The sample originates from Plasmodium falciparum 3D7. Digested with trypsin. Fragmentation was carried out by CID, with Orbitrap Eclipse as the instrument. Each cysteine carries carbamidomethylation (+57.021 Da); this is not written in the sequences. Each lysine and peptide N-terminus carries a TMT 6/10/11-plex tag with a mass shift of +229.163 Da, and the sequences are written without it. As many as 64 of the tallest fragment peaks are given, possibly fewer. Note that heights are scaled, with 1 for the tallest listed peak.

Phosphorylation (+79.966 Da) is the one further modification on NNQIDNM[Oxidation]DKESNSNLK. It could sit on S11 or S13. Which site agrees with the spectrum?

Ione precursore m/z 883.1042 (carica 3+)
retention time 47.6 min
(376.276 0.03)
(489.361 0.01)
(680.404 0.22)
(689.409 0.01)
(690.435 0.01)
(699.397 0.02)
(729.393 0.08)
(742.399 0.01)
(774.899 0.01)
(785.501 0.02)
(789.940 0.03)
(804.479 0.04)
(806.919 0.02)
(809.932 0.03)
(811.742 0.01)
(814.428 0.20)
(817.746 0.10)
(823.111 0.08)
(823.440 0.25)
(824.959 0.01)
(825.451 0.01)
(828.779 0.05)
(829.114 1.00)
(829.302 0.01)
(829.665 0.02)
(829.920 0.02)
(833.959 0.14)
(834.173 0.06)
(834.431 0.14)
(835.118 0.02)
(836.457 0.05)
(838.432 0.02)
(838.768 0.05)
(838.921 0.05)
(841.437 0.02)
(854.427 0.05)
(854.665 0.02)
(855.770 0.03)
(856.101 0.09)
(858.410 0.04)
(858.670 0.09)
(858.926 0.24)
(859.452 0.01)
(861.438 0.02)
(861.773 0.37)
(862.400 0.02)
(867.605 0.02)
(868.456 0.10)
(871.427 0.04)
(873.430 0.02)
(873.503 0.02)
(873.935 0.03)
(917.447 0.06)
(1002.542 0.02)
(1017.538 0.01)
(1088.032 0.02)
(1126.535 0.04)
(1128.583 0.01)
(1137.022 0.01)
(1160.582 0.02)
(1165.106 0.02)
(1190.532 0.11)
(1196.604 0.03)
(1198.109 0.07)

The modification is placed on S11, which gives NNQIDNM[Oxidation]DKES[Phospho]NSNLK. The site that agrees with y(4) at 690.435 and y(5) at 804.479 is S11 and not S13.

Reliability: confident
Fragment matches: 376.276 = y(1), 489.361 = y(2), 680.404 = y(8)-H3PO4 2+, 690.435 = y(4), 699.397 = b(4), 729.393 = y(8) 2+, 804.479 = y(5), 814.428 = b(5), 829.920 = b(10)-H2O 2+, 838.921 = b(10) 2+, 861.773 = precursor-CH4SO 3+, 868.456 = y(11)-H3PO4 2+, 873.430 = b(11)-H3PO4 2+, 873.503 = y(6)-H3PO4, 873.935 = b(11)-H3PO4 2+ isotope, 917.447 = y(11) 2+, 1002.542 = y(7)-H3PO4, 1126.535 = b(8)-CH4SO, 1190.532 = b(8)